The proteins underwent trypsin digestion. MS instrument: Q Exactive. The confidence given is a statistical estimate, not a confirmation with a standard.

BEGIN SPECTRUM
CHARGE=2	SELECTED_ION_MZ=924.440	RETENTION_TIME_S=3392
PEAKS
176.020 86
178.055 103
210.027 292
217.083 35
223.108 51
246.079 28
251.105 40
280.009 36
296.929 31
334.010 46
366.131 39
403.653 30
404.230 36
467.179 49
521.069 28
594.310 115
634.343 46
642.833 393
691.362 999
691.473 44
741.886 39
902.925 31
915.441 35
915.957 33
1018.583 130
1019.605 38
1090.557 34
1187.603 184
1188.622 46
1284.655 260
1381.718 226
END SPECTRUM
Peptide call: SYDTPPPGGESLKDTGAR (probable)
Modifications: none
Theoretical neutral mass: 1846.8697 Da
Explained intensity: 71%
Backbone bonds with an ion: 7 of 17
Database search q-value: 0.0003
Precursor neutral mass: 1846.865 Da
Assigned peaks: 404.230 y4, 1090.557 y11, 1187.603 y12 +P, 594.310 y12++, 1284.655 y13 +P, 642.833 y13++, 1381.718 y14 +P, 691.362 y14++, 741.886 y15++ +T, 251.105 b2 +SY, 366.131 b3 +D, 467.179 b4 +T, 223.108 a2, 915.441 p-H2O++, 217.083 internal-DT